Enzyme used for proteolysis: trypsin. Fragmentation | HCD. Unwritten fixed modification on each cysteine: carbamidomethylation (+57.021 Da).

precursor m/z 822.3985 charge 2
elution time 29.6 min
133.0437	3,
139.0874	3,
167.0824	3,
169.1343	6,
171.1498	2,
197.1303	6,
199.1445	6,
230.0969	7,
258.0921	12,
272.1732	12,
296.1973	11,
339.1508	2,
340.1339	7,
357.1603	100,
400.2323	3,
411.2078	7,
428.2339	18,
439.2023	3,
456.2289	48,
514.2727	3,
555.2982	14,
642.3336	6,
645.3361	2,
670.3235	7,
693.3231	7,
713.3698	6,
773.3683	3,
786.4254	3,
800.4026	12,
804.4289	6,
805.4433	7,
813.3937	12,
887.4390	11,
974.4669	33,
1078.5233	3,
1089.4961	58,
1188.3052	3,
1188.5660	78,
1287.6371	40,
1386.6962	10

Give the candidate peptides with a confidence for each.
CPVVVDSSSAQNGAPR
Match probability: 0.99

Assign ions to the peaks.
a1 = 133.0437, internal PV-CO = 169.1343, internal VV-CO = 171.1498, internal PV = 197.1303, internal VV = 199.1445, a2 = 230.0969, b2 = 258.0921, y2 = 272.1732, internal PVV = 296.1973, b3-H2O = 339.1508, b3 = 357.1603, y4 = 400.2323, a4 = 428.2339, b4 = 456.2289, y5 = 514.2727, b5 = 555.2982, y6 = 642.3336, b6 = 670.3235, y7 = 713.3698, y8 = 800.4026, precursor-H2O++ = 813.3937, y9 = 887.4390, y10 = 974.4669, y11 = 1089.4961, y12 = 1188.5660, y13 = 1287.6371, y14 = 1386.6962

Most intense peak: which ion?
The peak at m/z 357.1603 comes from b3, that is, the first 3 residues (CPV), charge 1+.